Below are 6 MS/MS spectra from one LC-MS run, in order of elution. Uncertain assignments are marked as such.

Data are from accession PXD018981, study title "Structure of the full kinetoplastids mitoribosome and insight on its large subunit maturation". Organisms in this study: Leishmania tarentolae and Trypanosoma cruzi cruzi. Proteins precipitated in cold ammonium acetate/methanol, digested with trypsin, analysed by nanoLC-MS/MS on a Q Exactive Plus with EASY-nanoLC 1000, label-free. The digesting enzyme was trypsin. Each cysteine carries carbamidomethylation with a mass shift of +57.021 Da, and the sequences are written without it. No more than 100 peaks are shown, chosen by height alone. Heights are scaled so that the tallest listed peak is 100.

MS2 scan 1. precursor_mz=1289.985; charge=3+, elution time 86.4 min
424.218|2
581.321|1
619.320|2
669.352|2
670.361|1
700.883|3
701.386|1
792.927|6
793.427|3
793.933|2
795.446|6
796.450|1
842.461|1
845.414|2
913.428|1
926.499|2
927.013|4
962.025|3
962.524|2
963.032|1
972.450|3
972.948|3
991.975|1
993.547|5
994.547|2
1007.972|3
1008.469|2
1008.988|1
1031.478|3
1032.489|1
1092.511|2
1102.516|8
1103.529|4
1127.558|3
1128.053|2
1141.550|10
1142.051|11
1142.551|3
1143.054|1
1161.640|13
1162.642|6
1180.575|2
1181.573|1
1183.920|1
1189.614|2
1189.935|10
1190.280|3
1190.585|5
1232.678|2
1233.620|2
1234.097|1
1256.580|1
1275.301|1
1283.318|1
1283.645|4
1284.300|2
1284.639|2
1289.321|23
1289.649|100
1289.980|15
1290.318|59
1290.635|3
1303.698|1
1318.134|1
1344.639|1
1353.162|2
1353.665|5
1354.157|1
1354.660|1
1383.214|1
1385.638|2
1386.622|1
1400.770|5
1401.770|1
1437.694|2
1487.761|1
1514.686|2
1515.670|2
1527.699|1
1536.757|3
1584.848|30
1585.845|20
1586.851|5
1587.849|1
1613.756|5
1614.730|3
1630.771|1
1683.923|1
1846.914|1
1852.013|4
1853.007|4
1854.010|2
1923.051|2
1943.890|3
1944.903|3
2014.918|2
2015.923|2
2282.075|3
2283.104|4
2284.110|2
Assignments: {"424.22": "internal PSPAA", "581.32": "y12^2", "619.32": "b5", "700.88": "y15^2", "701.39": "y15^2 13C", "792.93": "y17^2", "793.43": "y17^2 13C", "793.93": "y17^2 13C2", "795.45": "y8", "796.45": "y8 13C", "842.46": "y18^2", "845.41": "b7", "926.50": "y20^2", "962.03": "y21^2", "962.52": "y21^2 13C", "963.03": "y21^2 13C2", "972.45": "b18^2", "972.95": "b18^2 13C", "993.55": "y10", "994.55": "y10 13C", "1007.97": "b19^2", "1008.47": "b19^2 13C", "1031.48": "b9", "1032.49": "b9 13C", "1102.52": "b10", "1103.53": "b10 13C", "1141.55": "b22^2", "1142.05": "b22^2 13C", "1142.55": "b22^2 13C2", "1143.05": "b22^2 13C3", "1161.64": "y12", "1162.64": "y12 13C", "1232.68": "y13", "1256.58": "b12", "1283.32": "parent-18^3", "1283.65": "parent-17^3", "1289.32": "parent^3", "1289.65": "parent^3 13C", "1289.98": "parent^3 13C2", "1290.32": "parent^3 13C3", "1303.70": "y14", "1344.64": "b27-17^2", "1353.16": "b27^2", "1353.67": "b27^2 13C", "1354.16": "b27^2 13C2", "1354.66": "b27^2 13C3", "1385.64": "b13", "1400.77": "y15", "1401.77": "y15 13C", "1514.69": "b14", "1584.85": "y17", "1585.85": "y17 13C", "1586.85": "y17 13C2", "1587.85": "y17 13C3", "1613.76": "b15", "1683.92": "y18", "1852.01": "y20", "1853.01": "y20 13C", "1854.01": "y20 13C2", "1923.05": "y21", "1943.89": "b18", "1944.90": "b18 13C", "2014.92": "b19", "2015.92": "b19 13C", "2282.08": "b22"}
Best hit: LADYRPEGEAPGEEVKSDAPAVPSPAAPAPTPPPSGGKR as its M+2 isotope, high, 99%

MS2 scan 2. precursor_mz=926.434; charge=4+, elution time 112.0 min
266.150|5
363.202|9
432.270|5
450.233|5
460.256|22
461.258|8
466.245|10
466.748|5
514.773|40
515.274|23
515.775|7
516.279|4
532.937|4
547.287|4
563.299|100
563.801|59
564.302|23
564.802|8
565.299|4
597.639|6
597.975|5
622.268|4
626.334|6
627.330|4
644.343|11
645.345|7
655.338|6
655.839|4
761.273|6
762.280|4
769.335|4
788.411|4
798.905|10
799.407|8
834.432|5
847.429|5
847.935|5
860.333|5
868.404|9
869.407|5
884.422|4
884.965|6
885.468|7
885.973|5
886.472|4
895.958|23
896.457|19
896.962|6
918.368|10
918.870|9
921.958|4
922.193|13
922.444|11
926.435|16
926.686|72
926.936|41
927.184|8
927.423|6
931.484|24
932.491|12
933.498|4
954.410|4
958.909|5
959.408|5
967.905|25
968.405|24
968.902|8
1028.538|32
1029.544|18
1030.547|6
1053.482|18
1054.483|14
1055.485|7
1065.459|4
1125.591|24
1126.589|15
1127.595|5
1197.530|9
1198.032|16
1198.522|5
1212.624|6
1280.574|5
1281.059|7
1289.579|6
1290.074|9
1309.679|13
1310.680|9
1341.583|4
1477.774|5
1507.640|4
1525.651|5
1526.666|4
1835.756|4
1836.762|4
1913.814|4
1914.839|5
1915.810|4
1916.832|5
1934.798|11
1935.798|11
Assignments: {"266.15": "internal PPA", "363.20": "internal PPPA", "450.23": "internal PPAPS", "460.26": "internal PPPPA", "461.26": "internal PPPPA 13C", "466.25": "y11^2", "466.75": "y11^2 13C", "514.77": "y12^2", "515.27": "y12^2 13C", "515.78": "y12^2 13C2", "516.28": "y12^2 13C3", "547.29": "internal PPPAPS", "563.30": "y13^2", "563.80": "y13^2 13C", "564.30": "y13^2 13C2", "564.80": "y13^2 13C3", "622.27": "b5", "655.34": "y15^2", "655.84": "y15^2 13C", "769.34": "b6", "834.43": "y10", "868.40": "b7", "869.41": "b7 13C", "884.97": "y20^2", "885.47": "y20^2 13C", "885.97": "y20^2 13C2", "886.47": "y20^2 13C3", "918.37": "b16^2", "918.87": "b16^2 13C", "926.44": "parent^4", "931.48": "y11", "932.49": "y11 13C", "933.50": "y11 13C2", "967.91": "b17^2", "968.41": "b17^2 13C", "968.90": "b17^2 13C2", "1028.54": "y12", "1029.54": "y12 13C", "1030.55": "y12 13C2", "1053.48": "b9", "1054.48": "b9 13C", "1055.49": "b9 13C2", "1125.59": "y13", "1126.59": "y13 13C", "1127.60": "y13 13C2", "1197.53": "b22^2", "1198.03": "b22^2 13C", "1212.62": "y14", "1280.57": "b24-18^2", "1281.06": "b24-17^2", "1289.58": "b24^2", "1290.07": "b24^2 13C", "1309.68": "y15", "1310.68": "y15 13C", "1477.77": "y17", "1934.80": "b17", "1935.80": "b17 13C"}
Best hit: FAKCDFVGQPGFNDDDVPPPPAPSPPPSAASAAASAK + a sodium ion in place of a proton (+21.982 Da) (site open), fairly high, 90%

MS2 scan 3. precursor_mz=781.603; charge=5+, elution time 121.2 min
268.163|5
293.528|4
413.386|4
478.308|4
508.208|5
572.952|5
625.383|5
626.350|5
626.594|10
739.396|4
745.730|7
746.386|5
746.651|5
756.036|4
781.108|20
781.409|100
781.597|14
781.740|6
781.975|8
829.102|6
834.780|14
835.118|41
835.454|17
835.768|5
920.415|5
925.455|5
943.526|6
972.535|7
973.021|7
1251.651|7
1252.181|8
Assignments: {"508.21": "b5", "625.38": "y5", "745.73": "y19^3", "834.78": "y22^3", "835.12": "y22^3 13C", "835.45": "y22^3 13C2", "920.42": "b9", "972.54": "y17^2", "1251.65": "y22^2"}
Best hit: TGSDFQGQVPASPQPGLYQGFSDVHKLLANHPKPQR as its M+2 isotope, low, 55%

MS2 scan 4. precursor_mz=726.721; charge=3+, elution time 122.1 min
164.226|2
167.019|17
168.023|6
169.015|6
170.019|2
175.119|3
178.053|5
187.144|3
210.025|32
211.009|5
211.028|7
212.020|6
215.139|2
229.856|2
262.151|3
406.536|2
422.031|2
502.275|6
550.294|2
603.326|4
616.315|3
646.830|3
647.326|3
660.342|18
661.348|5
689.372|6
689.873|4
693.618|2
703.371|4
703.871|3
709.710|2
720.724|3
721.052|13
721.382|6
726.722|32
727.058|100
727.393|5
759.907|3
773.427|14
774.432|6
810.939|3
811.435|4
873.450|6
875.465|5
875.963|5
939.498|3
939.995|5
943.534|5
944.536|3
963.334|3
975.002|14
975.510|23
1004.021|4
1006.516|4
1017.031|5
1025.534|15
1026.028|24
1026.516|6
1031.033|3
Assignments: {"175.12": "y1", "502.28": "y6", "603.33": "y7", "646.83": "b12^2", "647.33": "b12^2 13C", "660.34": "y8", "661.35": "y8 13C", "703.37": "b13^2", "703.87": "b13^2 13C", "720.72": "parent-18^3", "721.05": "parent-17^3", "721.38": "parent-17^3 13C", "726.72": "parent^3", "759.91": "b14^2", "773.43": "y9", "774.43": "y9 13C", "810.94": "y17^2", "811.44": "y17^2 13C", "875.47": "y18^2", "875.96": "y18^2 13C", "939.50": "y19^2", "940.00": "y19^2 13C", "943.53": "y11", "944.54": "y11 13C", "975.00": "y20^2", "975.51": "y20^2 13C", "1017.03": "y21-17^2", "1025.53": "y21^2", "1026.03": "y21^2 13C"}
Best hit: KTAQELNVSLEGIIGTGGGVGR with a sodium ion in place of a proton (+21.982 Da) (unlocalised), fairly high, 90%

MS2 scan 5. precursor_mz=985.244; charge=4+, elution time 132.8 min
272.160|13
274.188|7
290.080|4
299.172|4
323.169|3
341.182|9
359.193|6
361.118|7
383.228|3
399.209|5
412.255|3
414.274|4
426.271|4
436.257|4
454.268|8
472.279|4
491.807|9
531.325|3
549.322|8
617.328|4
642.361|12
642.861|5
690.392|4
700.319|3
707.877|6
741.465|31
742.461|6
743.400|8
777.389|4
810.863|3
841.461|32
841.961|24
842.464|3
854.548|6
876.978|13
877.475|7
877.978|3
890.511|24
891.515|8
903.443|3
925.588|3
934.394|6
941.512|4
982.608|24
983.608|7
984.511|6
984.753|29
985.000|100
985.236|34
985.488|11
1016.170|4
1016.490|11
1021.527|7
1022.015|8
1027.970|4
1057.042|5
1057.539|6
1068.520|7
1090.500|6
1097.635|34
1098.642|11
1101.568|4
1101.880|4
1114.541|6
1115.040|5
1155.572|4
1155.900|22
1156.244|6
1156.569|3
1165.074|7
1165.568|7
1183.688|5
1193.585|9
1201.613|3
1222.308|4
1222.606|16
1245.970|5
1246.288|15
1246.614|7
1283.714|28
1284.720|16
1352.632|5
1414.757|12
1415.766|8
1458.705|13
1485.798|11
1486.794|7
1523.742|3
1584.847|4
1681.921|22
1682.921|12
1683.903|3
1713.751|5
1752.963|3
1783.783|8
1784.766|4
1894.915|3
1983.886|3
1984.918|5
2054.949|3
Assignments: {"272.16": "b3", "274.19": "y2", "290.08": "internal CE", "341.18": "b4-18", "359.19": "b4", "361.12": "internal ACE", "399.21": "internal PVAM", "454.27": "b5-18", "472.28": "b5", "491.81": "y9^2", "531.33": "y4", "549.32": "y10^2", "617.33": "b6-18", "642.36": "y11^2", "642.86": "y11^2 13C", "700.32": "internal PVAMWN(deam)", "707.88": "y12^2", "741.47": "y6", "743.40": "y13^2", "841.46": "y15^2", "841.96": "y15^2 13C", "842.46": "y15^2 13C2", "854.55": "y7", "876.98": "y16^2", "877.48": "y16^2 13C", "877.98": "y16^2 13C2", "890.51": "b8", "891.52": "b8 13C", "903.44": "b16-18^2", "925.59": "y8", "941.51": "y17^2", "982.61": "y9", "983.61": "y9 13C", "1016.17": "y27^3", "1021.53": "y18^2", "1057.04": "y19^2", "1057.54": "y19^2 13C", "1097.64": "y10", "1098.64": "y10 13C", "1114.54": "y20^2", "1115.04": "y20^2 13C", "1155.57": "y30^3", "1155.90": "y30^3 13C", "1156.24": "y30^3 13C2", "1156.57": "y30^3 13C3", "1165.07": "y21^2", "1165.57": "y21^2 13C", "1183.69": "b11", "1245.97": "y33^3", "1283.71": "y11", "1284.72": "y11 13C", "1414.76": "y12", "1415.77": "y12 13C", "1485.80": "y13", "1486.79": "y13 13C", "1523.74": "y27^2", "1584.85": "y14", "1681.92": "y15", "1682.92": "y15 13C", "1752.96": "y16", "1894.92": "b17", "2054.95": "b18"}
Best hit: SLASLYVRPPVTCYTDACEAPVAMWN(deam)GAIPLKEVR as its M+2 isotope, fairly high, 90%

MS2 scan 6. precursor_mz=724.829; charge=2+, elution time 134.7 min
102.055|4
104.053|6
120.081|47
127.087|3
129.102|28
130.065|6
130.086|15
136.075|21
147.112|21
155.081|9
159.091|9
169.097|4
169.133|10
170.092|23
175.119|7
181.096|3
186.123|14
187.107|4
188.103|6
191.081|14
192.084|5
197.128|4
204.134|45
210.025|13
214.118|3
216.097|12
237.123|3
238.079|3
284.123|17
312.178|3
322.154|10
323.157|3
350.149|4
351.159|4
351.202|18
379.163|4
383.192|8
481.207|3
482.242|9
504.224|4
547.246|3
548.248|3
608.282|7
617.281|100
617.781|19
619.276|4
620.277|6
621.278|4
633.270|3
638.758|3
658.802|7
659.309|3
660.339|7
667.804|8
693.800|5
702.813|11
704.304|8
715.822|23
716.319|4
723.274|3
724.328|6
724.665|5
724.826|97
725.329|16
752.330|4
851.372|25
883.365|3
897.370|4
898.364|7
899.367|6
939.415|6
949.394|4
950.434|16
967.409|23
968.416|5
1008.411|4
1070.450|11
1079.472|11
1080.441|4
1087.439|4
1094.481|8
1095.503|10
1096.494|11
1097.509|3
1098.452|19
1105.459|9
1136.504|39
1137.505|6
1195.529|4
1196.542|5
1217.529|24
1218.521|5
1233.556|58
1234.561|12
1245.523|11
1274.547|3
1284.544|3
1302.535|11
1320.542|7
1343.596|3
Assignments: {"102.06": "immonium E", "104.05": "immonium M", "120.08": "immonium F", "127.09": "internal PG-28", "129.10": "y1-18", "130.09": "y1-17", "147.11": "y1", "155.08": "internal PG", "186.12": "y2-18", "187.11": "y2-17", "188.10": "a3", "204.13": "y2", "216.10": "b3", "284.12": "internal PGE", "351.20": "y3", "383.19": "internal PGEV", "481.21": "b6-18", "482.24": "y4", "608.28": "y11-18^2", "617.28": "y11^2", "617.78": "y11^2 13C", "633.27": "y5", "658.80": "y12-18^2", "659.31": "y12-18^2 13C", "667.80": "y12^2", "704.30": "y6", "715.82": "parent-18^2", "716.32": "parent-18^2 13C", "724.83": "parent^2", "725.33": "parent^2 13C", "851.37": "y7", "939.42": "a10", "949.39": "b10-18", "950.43": "y8", "967.41": "b10", "968.42": "b10 13C", "1070.45": "a11", "1079.47": "y9", "1080.44": "b11-18", "1098.45": "b11", "1136.50": "y10", "1137.51": "y10 13C", "1217.53": "a12", "1233.56": "y11", "1234.56": "y11 13C", "1245.52": "b12", "1274.55": "a13", "1302.54": "b13"}
Best hit: GGTPGEVFAEMFGK + a sodium ion in place of a proton (+21.982 Da) (site open), fairly high, 90%